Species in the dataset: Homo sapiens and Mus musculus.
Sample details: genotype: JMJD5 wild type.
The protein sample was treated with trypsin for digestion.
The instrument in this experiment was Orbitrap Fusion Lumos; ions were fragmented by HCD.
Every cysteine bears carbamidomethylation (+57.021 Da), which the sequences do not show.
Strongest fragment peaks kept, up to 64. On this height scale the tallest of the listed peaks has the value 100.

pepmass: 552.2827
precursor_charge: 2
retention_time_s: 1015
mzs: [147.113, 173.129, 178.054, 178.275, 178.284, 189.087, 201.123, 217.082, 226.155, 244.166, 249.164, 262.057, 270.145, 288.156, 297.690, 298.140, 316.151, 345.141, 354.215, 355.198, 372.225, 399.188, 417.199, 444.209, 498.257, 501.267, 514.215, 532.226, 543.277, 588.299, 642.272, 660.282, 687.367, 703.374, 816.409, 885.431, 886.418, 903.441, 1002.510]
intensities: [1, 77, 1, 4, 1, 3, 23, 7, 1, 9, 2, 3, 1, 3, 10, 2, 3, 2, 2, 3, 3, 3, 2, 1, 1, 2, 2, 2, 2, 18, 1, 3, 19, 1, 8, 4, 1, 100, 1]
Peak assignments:
ion	m/z
y1	147.113
a2	173.129
int(SE-CO)	189.087
b2	201.123
int(SE)	217.082
y2-H2O	226.155
y2	244.166
b3-H2O	270.145
b3	288.156
int(VSE-H2O)	298.140
int(VSE)	316.151
int(SEQ)	345.141
y3-H2O	354.215
y3-NH3	355.198
y3	372.225
b4-H2O	399.188
b4	417.199
int(VSEQ)	444.209
b5-H2O	498.257
y4	501.267
precursor-H2O 2+	543.277
y5	588.299
y6	687.367
y7	816.409
y8-H2O	885.431
y8-NH3	886.418
y8	903.441
y9	1002.510
Sequences that fit: {"TVSEVSEQPK": "confident"}
PTMs: none
Chemical formula: C46H78N12O19
Calculated monoisotopic mass: 1102.5506 Da
Explained intensity: 91%
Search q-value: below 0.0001
From protein: G patch domain-containing protein 8 (GPATCH8, Q9UKJ3)
Position in protein: 457-466
Order not fixed by the main ion series: none